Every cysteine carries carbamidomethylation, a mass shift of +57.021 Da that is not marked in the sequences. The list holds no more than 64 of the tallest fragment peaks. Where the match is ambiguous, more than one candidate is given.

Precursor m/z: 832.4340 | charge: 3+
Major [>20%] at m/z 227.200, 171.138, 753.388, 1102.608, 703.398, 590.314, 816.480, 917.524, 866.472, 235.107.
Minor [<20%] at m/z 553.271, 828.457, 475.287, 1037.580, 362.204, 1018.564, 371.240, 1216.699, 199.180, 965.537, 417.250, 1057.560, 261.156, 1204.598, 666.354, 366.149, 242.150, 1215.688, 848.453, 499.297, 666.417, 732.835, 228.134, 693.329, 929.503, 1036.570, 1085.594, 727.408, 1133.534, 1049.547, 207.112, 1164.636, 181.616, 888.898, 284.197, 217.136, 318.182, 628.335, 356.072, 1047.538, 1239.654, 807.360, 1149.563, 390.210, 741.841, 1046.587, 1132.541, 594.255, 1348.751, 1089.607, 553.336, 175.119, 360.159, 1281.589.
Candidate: YAMLDVLNTGAMIGQTLIDLTNK
Confidence: confident
Monoisotopic mass: 2494.2811 Da
Intensity explained: 31%
Bond coverage: 14 of 22
Observed mass: 2494.280 Da
Assigned peaks: 261.16 [y2]; 362.20 [y3]; 475.29 [y4]; 590.31 [y5]; 703.40 [y6]; 816.48 [y7]; 917.52 [y8]; 1102.61 [y10]; 1215.69 [y11]; 235.11 [b2]; 366.15 [b3]; 594.26 [b5]; 693.33 [b6]; 1149.56 [b11]; 1085.59 [y10-NH3]; 1132.54 [b11-NH3]; 207.11 [a2]; 360.16 [internal-MLD]; 1216.70 [y11 M+1]

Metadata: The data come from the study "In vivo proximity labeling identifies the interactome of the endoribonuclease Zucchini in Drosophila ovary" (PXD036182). The sample derives from Drosophila melanogaster. Peptides were produced with trypsin as the protease. Fragmentation was carried out by HCD, with Orbitrap Eclipse as the instrument.